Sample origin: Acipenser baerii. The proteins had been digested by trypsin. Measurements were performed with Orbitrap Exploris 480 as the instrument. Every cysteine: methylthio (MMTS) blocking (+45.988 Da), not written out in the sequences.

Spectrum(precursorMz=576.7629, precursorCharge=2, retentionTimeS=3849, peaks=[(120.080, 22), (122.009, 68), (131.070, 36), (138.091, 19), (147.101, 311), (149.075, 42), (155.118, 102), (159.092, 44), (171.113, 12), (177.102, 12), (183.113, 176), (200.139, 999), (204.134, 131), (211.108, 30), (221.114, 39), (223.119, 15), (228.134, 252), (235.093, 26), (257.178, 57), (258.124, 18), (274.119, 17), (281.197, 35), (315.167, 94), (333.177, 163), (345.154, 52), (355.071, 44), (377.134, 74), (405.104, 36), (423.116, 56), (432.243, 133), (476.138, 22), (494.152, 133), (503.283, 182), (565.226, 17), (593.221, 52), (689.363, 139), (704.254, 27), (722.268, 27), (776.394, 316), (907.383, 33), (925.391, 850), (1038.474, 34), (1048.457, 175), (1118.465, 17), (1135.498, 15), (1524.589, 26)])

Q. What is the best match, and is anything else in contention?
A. NLCSWAVEGK
Certainty: 0.99

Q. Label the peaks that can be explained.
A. y2 at 204.134, y3 at 333.177, y4 at 432.243, y5 at 503.283, y6 at 689.363, y7 at 776.394, y8 at 925.391, y9 at 1038.474, b2 at 228.134, b3 at 377.134, y3-18 at 315.167, y8-18 at 907.383, b2-17 at 211.108, b6-17 at 704.254, a2 at 200.139, internal-AV at 171.113, internal-WA at 258.124, internal-SW at 274.119, internal-SWA at 345.154, internal-CSW-18 at 405.104, internal-CSW at 423.116, internal-CSWA at 494.152, W immonium at 159.092

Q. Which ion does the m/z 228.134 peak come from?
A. m/z 228.134 corresponds to b2, i.e. the first 2 residues (NL), charge 1+.